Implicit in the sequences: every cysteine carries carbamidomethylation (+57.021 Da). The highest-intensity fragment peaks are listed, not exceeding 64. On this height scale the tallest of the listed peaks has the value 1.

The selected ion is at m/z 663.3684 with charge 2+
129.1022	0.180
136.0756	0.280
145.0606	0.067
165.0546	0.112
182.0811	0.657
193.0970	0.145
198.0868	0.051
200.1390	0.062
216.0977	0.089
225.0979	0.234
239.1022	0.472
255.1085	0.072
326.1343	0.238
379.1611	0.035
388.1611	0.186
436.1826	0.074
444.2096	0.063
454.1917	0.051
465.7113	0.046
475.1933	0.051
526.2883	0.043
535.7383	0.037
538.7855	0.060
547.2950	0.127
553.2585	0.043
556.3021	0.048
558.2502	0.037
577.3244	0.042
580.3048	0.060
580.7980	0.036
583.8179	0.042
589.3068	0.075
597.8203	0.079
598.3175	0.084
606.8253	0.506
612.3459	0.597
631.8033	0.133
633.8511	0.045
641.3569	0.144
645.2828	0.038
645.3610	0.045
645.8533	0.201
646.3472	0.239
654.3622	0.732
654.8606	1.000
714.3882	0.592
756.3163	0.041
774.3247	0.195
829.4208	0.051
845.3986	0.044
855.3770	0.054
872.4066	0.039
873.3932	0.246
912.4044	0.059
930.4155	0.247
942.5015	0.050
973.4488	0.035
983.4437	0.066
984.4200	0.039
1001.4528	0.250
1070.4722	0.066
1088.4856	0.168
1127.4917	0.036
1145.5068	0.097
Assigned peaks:
577.32,y5
714.39,y6 +H
829.42,y7 +D
942.50,y8 +I
612.35,b5
547.30,b9^2
597.82,b10^2 +T
538.79,b9-NH3^2
589.31,b10-NH3^2
200.14,a2
654.36,prec-H2O^2
654.86,prec-NH3^2
598.32,b10^2+i
Best hit: QVRIDHTSRTL
Estimated confidence: 99%
Chemical formula: C55H96N20O18
Monoisotopic mass: 1324.7211 Da
Precursor error: +0.8 ppm
Share of listed intensity explained: 35%
Bond coverage: 6 of 10
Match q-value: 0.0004
Measured neutral mass: 1324.722 Da
Residues the ladder does not order: Q1-R3, T7-R9
Another precursor seems to contribute: KAENNSEVGASGY, 2+, precursor 663.30. Ions: y1 182.08, y2 239.10, y3 326.13, y5 454.19, y6 553.26, b8 872.41

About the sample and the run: Source species: Homo sapiens. The study asks whether arginines in the RG-rich regions of the human RNA-binding protein PRRC2B are methylated. HA-tagged PRRC2B was immunoprecipitated from transfected HEK 293T cells, digested with chymotrypsin and analysed by LC-MS/MS to map methylated arginines. Recorded for this sample: strain: HEK 293T; extract: chymotrypsin digest. Enzymatic digestion was performed using chymotrypsin. Data were collected with HCD fragmentation on Q Exactive.